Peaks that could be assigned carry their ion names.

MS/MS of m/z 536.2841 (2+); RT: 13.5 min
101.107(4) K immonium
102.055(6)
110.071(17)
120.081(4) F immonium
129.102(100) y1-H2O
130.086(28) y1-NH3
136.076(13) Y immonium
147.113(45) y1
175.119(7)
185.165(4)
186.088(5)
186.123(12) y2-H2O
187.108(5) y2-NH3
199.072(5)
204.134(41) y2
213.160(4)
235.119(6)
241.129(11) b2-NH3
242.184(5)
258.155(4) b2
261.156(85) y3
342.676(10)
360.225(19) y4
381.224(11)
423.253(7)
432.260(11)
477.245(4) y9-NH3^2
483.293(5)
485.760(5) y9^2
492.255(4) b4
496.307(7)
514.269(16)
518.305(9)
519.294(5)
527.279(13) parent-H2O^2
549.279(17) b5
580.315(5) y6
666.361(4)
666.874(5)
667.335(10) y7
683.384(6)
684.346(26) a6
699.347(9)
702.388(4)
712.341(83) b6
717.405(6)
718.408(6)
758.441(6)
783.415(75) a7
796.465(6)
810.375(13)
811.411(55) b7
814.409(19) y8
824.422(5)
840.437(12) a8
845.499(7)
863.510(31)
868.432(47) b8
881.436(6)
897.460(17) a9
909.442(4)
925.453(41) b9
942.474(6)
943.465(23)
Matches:
1. TRFSGYVGGK (high)
Theoretical neutral mass: 1070.5509 Da
Precursor mass error: +2.6 ppm
Share of listed intensity explained: 74%
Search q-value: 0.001
Precursor neutral mass: 1070.554 Da
Specificity: one end was not made by the enzyme
Residues whose order the peaks leave open: none

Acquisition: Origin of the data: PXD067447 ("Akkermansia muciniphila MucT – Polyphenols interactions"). The biological material was derived from Akkermansia muciniphila ATCC BAA-835. Recorded for this sample: strain: MucT (ATCC BAA-835); material: cells; medium: basal medium; treatment: vehicle control; time: 12 h. The protease used was trypsin. How were the spectra acquired? On Orbitrap Exploris 480, using HCD.